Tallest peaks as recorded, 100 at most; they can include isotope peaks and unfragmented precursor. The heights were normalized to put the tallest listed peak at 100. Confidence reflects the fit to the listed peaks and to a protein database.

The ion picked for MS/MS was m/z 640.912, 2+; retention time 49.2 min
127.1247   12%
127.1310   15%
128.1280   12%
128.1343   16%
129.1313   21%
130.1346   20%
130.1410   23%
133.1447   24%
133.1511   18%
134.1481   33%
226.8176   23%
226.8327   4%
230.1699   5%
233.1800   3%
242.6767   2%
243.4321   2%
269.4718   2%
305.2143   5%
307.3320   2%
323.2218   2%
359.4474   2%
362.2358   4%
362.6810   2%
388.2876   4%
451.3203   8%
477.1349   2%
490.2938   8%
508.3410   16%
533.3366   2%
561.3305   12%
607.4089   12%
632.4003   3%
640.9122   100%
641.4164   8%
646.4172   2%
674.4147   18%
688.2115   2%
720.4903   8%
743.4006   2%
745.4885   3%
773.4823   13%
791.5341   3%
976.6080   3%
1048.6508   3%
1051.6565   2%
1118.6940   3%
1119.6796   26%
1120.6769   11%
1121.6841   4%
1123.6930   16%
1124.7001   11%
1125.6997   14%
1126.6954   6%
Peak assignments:
451.32: y(1)
508.34: y(2)
607.41: y(3)
720.49: y(4)
791.53: y(5)
362.24: b(1)
490.29: b(2)
561.33: b(3)
674.41: b(4)
773.48: b(5)
533.34: a(3)
646.42: a(4)
745.49: a(5)
632.40: parent-NH3++
640.91: parent++
305.21: tag ion
127.12: reporter ion
127.13: reporter ion
128.13: reporter ion
128.13: reporter ion
129.13: reporter ion
130.13: reporter ion
130.14: reporter ion
133.14: reporter ion
133.15: reporter ion
134.15: reporter ion
641.42: parent++ 13C
Best hit: [+304.2071]-GQALVGK[+304.2071], 99%
Mods: a TMTpro tag on the N-terminus and a TMTpro tag on K7 | Elemental formula: C45[13C]14H103N11[15N]4O15 | Theoretical neutral mass: 1279.8109 Da | Intensity explained: 73% | Cleavages seen: 6 of 6 | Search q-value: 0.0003 | Organism: Bdellovibrio bacteriovorus | Measured neutral mass: 1279.809 Da

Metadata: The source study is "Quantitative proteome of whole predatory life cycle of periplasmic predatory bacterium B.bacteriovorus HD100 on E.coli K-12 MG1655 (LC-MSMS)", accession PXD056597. The sample material stems from Bdellovibrio bacteriovorus HD100. Sample conditions: strain: HD100 and K-12 MG1655; material: cell pellet; genotype: wild type; medium: Ca/HEPES buffer. The peptides result from digestion with trypsin. Instrument = Orbitrap Fusion Lumos.